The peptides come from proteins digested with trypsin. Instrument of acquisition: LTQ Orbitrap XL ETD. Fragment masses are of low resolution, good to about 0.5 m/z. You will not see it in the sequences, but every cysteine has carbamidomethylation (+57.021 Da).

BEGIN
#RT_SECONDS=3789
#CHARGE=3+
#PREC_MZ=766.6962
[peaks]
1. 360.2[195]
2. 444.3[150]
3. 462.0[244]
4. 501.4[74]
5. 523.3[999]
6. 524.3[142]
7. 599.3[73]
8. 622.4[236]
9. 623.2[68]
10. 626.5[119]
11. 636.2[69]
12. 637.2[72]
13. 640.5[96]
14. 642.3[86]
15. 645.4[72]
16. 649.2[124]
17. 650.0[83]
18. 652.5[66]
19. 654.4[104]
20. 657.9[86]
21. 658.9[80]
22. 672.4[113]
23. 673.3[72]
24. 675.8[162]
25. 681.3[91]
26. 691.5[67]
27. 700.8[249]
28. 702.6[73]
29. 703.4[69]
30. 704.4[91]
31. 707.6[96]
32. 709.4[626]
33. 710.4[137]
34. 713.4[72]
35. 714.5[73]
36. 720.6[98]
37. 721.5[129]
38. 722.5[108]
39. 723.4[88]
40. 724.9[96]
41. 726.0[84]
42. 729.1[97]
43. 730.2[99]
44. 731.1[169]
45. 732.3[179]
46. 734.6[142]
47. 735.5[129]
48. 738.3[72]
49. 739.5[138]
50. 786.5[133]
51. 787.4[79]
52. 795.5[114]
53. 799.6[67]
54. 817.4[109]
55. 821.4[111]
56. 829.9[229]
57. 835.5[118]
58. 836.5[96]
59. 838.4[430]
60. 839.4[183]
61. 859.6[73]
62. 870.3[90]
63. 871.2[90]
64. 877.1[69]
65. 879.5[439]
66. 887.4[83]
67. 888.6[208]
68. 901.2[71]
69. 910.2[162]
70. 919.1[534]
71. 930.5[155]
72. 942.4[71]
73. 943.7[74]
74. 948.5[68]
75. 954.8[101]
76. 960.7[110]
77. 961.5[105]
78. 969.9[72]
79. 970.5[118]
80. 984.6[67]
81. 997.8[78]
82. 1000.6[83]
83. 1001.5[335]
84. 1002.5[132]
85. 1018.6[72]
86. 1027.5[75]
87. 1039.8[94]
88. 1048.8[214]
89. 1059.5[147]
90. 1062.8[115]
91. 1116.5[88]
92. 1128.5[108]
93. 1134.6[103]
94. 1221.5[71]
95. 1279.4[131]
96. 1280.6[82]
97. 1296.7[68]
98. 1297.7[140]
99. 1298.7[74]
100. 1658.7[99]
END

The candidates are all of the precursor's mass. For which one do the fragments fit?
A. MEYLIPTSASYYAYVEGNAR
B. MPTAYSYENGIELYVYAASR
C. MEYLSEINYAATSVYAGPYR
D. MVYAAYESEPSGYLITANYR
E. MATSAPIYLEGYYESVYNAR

E, MATSAPIYLEGYYESVYNAR. For the b and y ions, the match counts are 5 for A, 3 for B, 1 for C, 2 for D and 21 for E.

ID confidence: 99%
Fragment ions: 360.2 (y3), 444.3 (b5-H2O), 501.4 (y8++), 523.3 (y4), 524.3 (y4 iso1), 622.4 (y5), 623.2 (y5 iso1), 640.5 (b12-H2O++), 654.4 (b7-H2O), 672.4 (b7), 675.8 (y11++), 691.5 (y6-H2O), 709.4 (y6), 710.4 (y6 iso1), 731.1 (b13++), 732.3 (y12++), 786.5 (b14-H2O++), 795.5 (b14++), 817.4 (b8-H2O), 821.4 (y7-NH3), 829.9 (b15-H2O++), 835.5 (b8), 838.4 (y7), 839.4 (y7 iso1), 870.3 (y14++), 879.5 (b16-H2O++), 888.6 (b16++), 919.1 (y15++), 930.5 (b9-H2O), 948.5 (b9), 954.8 (y16++), 969.9 (b17++), 1001.5 (y8), 1002.5 (y8 iso1), 1027.5 (b18++), 1048.8 (y18++), 1059.5 (b10-H2O), 1062.8 (b19++), 1134.6 (b11), 1221.5 (y10), 1297.7 (b12), 1298.7 (b12 iso1), 1658.7 (b15-H2O)